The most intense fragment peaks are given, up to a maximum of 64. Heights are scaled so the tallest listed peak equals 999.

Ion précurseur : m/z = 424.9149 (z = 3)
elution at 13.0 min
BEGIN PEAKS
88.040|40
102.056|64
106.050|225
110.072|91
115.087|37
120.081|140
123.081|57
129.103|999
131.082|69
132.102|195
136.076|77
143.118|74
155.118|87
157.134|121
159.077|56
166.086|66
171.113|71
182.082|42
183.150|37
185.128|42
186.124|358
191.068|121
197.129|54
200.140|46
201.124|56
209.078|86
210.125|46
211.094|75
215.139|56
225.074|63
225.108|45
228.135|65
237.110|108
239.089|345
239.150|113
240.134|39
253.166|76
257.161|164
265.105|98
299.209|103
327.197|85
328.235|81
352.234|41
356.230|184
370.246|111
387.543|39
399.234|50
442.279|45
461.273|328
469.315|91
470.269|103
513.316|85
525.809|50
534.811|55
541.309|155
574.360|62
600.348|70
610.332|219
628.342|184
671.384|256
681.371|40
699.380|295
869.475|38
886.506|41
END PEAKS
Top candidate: LREAASAIGKAVS (near certain)
Modified residues: none
Elemental formula: C54H97N17O18
Theoretical neutral mass: 1271.7197 Da
Precursor mass error: +2.4 ppm
Matched intensity: 40%
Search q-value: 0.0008
Protein match: Small ribosomal subunit protein bS20 (rpsT, A0A0K2GK23)
Protein's organism: Nitrospira moscoviensis
Precursor neutral mass: 1271.723 Da
Cleavage: one end was not made by the enzyme
Stretches of unproven order: L1-E3, K10-A11
Marked peaks: 88.040 y1-H2O+, 102.056 Imm-E, 106.050 y1+, 253.166 b2-NH3+, 257.161 int. GKA, 299.209 int. IGK, 356.230 int. GKAV, 370.246 int. AIGK, 399.234 b3+, 442.279 a4+, 461.273 y5+, 470.269 b4+, 513.316 a5+, 525.809 b11-H2O++, 534.811 b11++, 541.309 b5+, 574.360 y6+, 600.348 a6+, 610.332 b6-H2O+, 628.342 b6+, 671.384 a7+, 681.371 b7-H2O+, 699.380 b7+, 869.475 b9+

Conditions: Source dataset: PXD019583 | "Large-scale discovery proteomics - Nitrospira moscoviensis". Derived from Nitrospira moscoviensis. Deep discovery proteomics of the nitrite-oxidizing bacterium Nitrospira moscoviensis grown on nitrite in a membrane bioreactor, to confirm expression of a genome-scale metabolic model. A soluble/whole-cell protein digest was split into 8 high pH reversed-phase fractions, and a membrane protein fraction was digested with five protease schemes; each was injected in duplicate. Sample details: strain: M-1; genome: NZ_CP011801.1; material: cells; medium: NOB mineral salts medium with nitrite; setting: membrane bioreactor, steady state; extract: membrane protein fraction (DDM solubilised). Digestion was done with chymotrypsin. MS instrument: Q Exactive.